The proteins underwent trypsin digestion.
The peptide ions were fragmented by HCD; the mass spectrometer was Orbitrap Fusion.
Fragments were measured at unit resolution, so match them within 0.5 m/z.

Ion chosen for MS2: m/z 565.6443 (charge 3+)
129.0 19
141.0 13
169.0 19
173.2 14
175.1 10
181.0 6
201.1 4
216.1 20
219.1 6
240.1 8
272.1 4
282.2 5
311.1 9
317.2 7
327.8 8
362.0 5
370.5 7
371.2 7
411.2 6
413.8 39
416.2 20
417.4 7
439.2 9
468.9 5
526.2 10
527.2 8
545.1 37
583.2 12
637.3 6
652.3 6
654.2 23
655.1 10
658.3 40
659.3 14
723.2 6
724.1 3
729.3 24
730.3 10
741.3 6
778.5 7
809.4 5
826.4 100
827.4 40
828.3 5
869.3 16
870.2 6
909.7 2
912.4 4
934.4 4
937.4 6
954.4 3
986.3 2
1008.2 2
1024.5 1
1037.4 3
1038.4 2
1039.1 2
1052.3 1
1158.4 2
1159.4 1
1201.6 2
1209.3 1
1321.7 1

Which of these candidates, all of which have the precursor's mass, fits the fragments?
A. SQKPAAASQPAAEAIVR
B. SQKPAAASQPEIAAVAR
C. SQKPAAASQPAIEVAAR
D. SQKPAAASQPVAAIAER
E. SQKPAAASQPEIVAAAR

Pick C, SQKPAAASQPAIEVAAR. Tally of matched b and y ions: 15 for A, 14 for B, 17 for C, 12 for D and 13 for E.

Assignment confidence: secure, 99%
Identified fragments: 826.4 (y8), 658.3 (y6), 827.4 (y8 iso1), 413.8 (y8(2+)), 545.1 (y5), 729.3 (y7), 654.2 (b7), 216.1 (b2), 416.2 (y4), 869.3 (b9), 659.3 (y6 iso1), 583.2 (b6), 730.3 (y7 iso1), 655.1 (b7 iso1), 175.1 (y1), 327.8 (b7(2+)), 417.4 (y4 iso1), 371.2 (b8(2+)), 317.2 (y3), 741.3 (b8), 870.2 (b9 iso1), 937.4 (y9-NH3), 637.3 (b7-NH3), 809.4 (y8-NH3), 954.4 (y9), 1037.4 (b11), 1038.4 (b11 iso1)